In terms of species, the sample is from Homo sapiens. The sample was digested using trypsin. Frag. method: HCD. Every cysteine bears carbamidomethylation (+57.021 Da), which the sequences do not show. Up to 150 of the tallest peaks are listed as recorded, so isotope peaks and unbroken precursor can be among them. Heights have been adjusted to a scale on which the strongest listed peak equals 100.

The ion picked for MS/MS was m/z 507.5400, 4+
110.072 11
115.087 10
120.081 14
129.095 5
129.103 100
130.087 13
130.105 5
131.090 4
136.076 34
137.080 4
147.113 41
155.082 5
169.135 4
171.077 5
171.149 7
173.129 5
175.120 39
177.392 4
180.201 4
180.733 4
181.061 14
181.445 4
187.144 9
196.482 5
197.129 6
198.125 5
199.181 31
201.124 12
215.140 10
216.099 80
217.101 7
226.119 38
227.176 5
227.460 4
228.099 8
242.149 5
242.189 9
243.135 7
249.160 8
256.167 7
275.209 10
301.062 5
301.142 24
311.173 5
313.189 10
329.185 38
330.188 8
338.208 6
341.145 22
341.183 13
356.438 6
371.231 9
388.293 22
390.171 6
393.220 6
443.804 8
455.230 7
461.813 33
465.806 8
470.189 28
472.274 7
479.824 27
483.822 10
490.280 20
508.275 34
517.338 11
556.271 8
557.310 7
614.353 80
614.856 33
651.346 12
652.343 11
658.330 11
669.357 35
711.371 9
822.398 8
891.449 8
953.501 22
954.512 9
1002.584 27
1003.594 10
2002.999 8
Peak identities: 129.103 y1-H2O, 130.087 y1-NH3, 130.105 y1-H2O 13C, 131.090 y1-NH3 13C, 147.113 y1, 216.099 b2, 217.101 b2 13C, 275.209 y2, 311.173 b3-H2O, 329.185 b3, 330.188 b3 13C, 341.145 internal PQD, 371.231 internal ELK, 388.293 y3, 470.189 internal PQDE, 517.338 y4, 557.310 y9-NH3^2, 614.353 y10^2, 614.856 y10^2 13C, 669.357 b7-H2O, 711.371 internal PQDELK, 1002.584 y8, 1003.594 y8 13C
ID: SQILSGTLPQDELKELKK - 90%
Formula: C89H155N23O30; Calculated mass: 2026.1310 Da; Intensity explained: 47%; Cleavages seen: 8 of 17; Protein match: Dedicator of cytokinesis protein 1 (DOCK1, Q14185); Location: 130-147; Species: Homo sapiens; Measured neutral mass: 2026.131 Da; Order not fixed by the main ion series: S1-Q2, L4-L8, P9-Q10, D11-K14